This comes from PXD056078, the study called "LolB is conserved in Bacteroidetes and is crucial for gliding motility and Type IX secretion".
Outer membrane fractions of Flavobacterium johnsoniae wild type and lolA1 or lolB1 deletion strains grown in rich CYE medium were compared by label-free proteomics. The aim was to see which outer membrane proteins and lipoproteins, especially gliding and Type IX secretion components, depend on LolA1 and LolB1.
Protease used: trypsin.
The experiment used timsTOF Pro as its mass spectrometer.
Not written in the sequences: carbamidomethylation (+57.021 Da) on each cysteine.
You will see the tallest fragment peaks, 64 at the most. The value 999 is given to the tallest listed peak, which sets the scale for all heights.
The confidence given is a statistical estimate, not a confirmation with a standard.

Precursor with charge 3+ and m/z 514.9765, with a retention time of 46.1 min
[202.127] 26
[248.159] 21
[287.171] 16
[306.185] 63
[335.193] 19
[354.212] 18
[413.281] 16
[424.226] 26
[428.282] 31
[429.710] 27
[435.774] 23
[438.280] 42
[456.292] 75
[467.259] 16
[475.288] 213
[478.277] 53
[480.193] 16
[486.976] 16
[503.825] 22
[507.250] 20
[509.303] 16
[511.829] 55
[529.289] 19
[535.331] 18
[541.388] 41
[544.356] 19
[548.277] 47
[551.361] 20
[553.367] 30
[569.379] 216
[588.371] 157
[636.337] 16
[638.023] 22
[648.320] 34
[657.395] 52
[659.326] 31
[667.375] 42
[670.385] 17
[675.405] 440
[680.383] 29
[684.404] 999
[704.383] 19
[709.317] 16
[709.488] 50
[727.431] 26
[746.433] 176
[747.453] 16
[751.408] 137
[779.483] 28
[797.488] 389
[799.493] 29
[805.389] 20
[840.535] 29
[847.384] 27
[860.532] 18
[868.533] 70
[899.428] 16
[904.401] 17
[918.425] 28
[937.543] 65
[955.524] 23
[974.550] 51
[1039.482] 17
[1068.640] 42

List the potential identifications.
RVVTLDLASLVAGTK
Match confidence: firm, 99%

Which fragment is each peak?
248.16 [y2] | 287.17 [y3-H2O] | 438.28 [b4-H2O] | 456.29 [b4] | 475.29 [y5] | 478.28 [b9 2+] | 509.30 [precursor-NH3 3+] | 551.36 [b5-H2O] | 569.38 [b5] | 588.37 [y6] | 657.40 [y7-H2O] | 667.38 [b6-NH3] | 675.41 [y7] | 684.40 [b6] | 746.43 [y8] | 779.48 [b7-H2O] | 797.49 [b7] | 840.54 [a8] | 868.53 [b8] | 937.54 [b9-H2O] | 974.55 [y10] | 1068.64 [b10]